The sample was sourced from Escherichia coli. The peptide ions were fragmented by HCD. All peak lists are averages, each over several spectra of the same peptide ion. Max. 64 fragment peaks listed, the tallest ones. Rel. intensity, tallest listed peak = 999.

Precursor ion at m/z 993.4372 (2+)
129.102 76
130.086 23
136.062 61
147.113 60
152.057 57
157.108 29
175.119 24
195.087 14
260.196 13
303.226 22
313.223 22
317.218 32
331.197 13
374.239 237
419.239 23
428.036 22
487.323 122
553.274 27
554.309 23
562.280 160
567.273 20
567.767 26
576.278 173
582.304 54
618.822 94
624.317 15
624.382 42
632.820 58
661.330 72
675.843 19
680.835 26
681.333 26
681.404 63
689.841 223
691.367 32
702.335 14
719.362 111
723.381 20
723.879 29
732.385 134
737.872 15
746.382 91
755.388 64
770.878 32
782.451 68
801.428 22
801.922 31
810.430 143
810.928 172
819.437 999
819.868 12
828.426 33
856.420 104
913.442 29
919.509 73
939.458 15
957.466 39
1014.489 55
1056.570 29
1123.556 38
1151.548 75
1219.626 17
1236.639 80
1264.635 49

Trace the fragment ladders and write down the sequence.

Precursor m/z 993.4372 at 2+ works out to 1984.860 Da neutral mass.

From the C-terminus, the y series, with water plus one proton (19.018) as its origin:
y1 147.113: +128.095 = K
y2 260.196: +113.083 = L/I
y3 317.218: +57.022 = G
y4 374.239: +57.021 = G
y5 487.323: +113.084 = L/I
y6 624.382: +137.059 = H
y7 681.404: +57.022 = G
y8 782.451: +101.047 = T
y9 919.509: +137.058 = H
y10 1056.570: +137.061 = H
y11 1219.626: +163.056 = Y
Subtract the last y ion from the whole peptide (MH+): 766.24 = an unassigned stretch

Sequence with mass gaps: {766.24}YHHTGHLGGLK. I and L are not distinguished.

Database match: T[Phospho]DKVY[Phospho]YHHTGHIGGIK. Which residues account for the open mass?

T[Phospho]DKVY[Phospho] accounts for the 766.24 gap (calc. 766.234).
Peptide mass: 1984.860 Da (calculated).

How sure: 0.85
Alternative assignments: TDKVY[Phospho]Y[Phospho]HHTGHIGGIK | 0.10
Labelled peaks for the leading candidate: y4 374.239, y5 487.323, y1-H2O 129.102, y9 919.509, y8 782.451, y7 681.404, y1 147.113, y6 624.382, y3 317.218, y10 1056.570, y1-NH3 130.086, y11 1219.626, y2 260.196